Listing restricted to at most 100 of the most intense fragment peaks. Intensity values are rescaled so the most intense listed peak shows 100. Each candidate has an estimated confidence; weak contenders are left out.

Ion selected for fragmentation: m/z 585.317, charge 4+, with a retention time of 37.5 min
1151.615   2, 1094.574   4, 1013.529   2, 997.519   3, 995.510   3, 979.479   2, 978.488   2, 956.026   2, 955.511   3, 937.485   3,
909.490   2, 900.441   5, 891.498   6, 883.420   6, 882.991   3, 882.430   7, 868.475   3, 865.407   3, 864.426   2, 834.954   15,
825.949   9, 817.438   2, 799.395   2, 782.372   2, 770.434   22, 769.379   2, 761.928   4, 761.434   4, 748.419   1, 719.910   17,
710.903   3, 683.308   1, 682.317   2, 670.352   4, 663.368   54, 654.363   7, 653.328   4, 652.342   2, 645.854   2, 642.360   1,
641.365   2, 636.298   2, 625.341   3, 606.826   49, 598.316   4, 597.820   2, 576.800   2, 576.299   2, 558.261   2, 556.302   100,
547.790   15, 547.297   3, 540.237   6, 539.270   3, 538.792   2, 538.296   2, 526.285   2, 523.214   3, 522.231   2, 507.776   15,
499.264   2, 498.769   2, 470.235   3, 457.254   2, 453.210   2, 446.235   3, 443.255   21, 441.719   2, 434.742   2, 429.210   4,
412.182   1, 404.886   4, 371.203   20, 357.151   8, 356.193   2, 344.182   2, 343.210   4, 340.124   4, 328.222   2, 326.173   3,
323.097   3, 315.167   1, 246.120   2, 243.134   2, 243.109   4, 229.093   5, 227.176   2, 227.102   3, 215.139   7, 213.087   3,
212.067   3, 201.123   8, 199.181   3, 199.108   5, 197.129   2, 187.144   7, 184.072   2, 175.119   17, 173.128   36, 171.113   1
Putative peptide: SLNNQIETLLTPEGSRKNPAR
Reliability: 0.99
Not ruled out: nothing close
Modifications: none
Share of listed intensity explained: 88%
Backbone bonds with an ion: 15 of 20
From protein: Collagen alpha-2(I) chain (COL1A2, P08123)
Residues the ladder does not order: S1-L2, G14-K17, P19-A20
Ions assigned:
m/z 556.302: y10++
m/z 663.368: y12++
m/z 606.826: y11++
m/z 173.128: a2+
m/z 770.434: y14++
m/z 443.255: y8++
m/z 371.203: y10+++
m/z 175.119: y1+
m/z 719.910: y13++
m/z 834.954: y15++
m/z 547.790: y10-NH3++
m/z 507.776: y9++
m/z 825.949: y15-H2O++
m/z 201.123: b2+
m/z 357.151: internal NNQ
m/z 187.144: internal TL-CO
m/z 654.363: y12-H2O++
m/z 882.430: b8-H2O+
m/z 215.139: internal TL
m/z 540.237: b5-NH3+
m/z 891.498: y16++
m/z 883.420: b8-NH3+
m/z 229.093: internal NN
m/z 900.441: b8+
m/z 199.108: internal TP
m/z 670.352: b6+
m/z 243.109: internal NQ
m/z 598.316: y11-NH3++
m/z 761.928: y14-NH3++
m/z 1094.574: y10-NH3+
m/z 343.210: y3+
m/z 429.210: b4+
m/z 761.434: y14-H2O++
m/z 653.328: b6-NH3+
m/z 404.886: y11+++
m/z 470.235: internal LNNQ
m/z 547.297: y10-H2O++
m/z 868.475: y8-NH3+
m/z 995.510: b9-H2O+
m/z 326.173: internal IET-H2O
m/z 710.903: y13-H2O++
m/z 997.519: y9-NH3+
m/z 227.102: internal PE
m/z 882.991: y16-NH3++
m/z 199.181: internal LL-CO
m/z 499.264: y9-NH3++
m/z 597.820: y11-H2O++
m/z 1013.529: b9+
m/z 434.742: y8-NH3++
m/z 227.176: internal LL
m/z 197.129: internal TL-H2O
m/z 457.254: y4+
m/z 799.395: b7+
m/z 344.182: internal IET
m/z 652.342: b6-H2O+
m/z 328.222: internal TLL
m/z 498.769: y9-H2O++
m/z 782.372: b7-NH3+
m/z 243.134: internal IE
m/z 356.193: internal NQI
m/z 642.360: a6+
m/z 315.167: b3+
m/z 171.113: internal TP-CO
m/z 412.182: b4-NH3+

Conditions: Sample origin: Homo sapiens. Recorded for this sample: strain: primary adipose-derived stem cells; medium: StemPro E8 serum- and albumin-free medium; time: 24 h preconditioning; method: nanoUPLC C18 reversed phase, Q Exactive Plus, positive mode, label-free. Enzyme: trypsin. Which fragmentation method? HCD.